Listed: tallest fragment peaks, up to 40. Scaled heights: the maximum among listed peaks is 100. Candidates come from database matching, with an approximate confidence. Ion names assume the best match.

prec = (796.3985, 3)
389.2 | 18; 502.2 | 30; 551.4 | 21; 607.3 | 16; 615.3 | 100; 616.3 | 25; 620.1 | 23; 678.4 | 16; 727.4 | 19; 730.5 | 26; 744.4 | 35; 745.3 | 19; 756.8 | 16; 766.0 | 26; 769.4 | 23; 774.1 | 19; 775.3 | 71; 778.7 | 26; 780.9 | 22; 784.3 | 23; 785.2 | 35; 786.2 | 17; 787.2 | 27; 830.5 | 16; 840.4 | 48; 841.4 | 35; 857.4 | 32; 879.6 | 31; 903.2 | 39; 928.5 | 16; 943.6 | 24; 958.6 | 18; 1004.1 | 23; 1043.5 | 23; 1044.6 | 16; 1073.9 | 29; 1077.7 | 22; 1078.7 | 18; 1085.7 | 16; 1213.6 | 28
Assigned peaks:
m/z 615.3: y5
m/z 744.4: y6 +E
m/z 857.4: y7 +L
m/z 928.5: y8 +A
m/z 1043.5: y9 +D
m/z 879.6: y15 2+
m/z 943.6: y16 2+ +K
m/z 389.2: b3 +[Acetyl]-AFQ
m/z 502.2: b4 +L
m/z 727.4: b6 +KP
m/z 840.4: b7 +L
m/z 1213.6: b10 +PFE
m/z 607.3: b10 2+
m/z 730.5: b12 2+ +MD
m/z 766.0: b13 2+ +A
m/z 1004.1: b17 2+
m/z 1077.7: b18 2+ +M[Oxidation]
m/z 616.3: y5 isotope
m/z 745.3: y6 isotope
m/z 1044.6: y9 isotope
Leading candidate: [Acetyl]-AFQLKPLPFEMDALEPHM[Oxidation]SK [high, 99%]
Modifications: acetylation on the N-terminus and oxidation on M18; Monoisotopic mass: 2386.1701 Da; Mass error: +1.5 ppm; Explained intensity: 53%; Taxon: Ceratopteris richardii; Order not shown by the fragments: A1-Q3, P8-E10, P16-H17, S19-K20

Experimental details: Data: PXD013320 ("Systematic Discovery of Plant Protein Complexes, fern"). The material is from Ceratopteris richardii. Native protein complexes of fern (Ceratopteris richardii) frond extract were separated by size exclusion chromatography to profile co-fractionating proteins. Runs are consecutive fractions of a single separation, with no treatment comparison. Recorded for this sample: run type: fraction series; material: frond extract; extract: native extract, size exclusion chromatography. The enzyme used for digestion was trypsin. Acquisition instrument: Orbitrap Fusion. The fragment scans are low resolution (about ±0.5 m/z).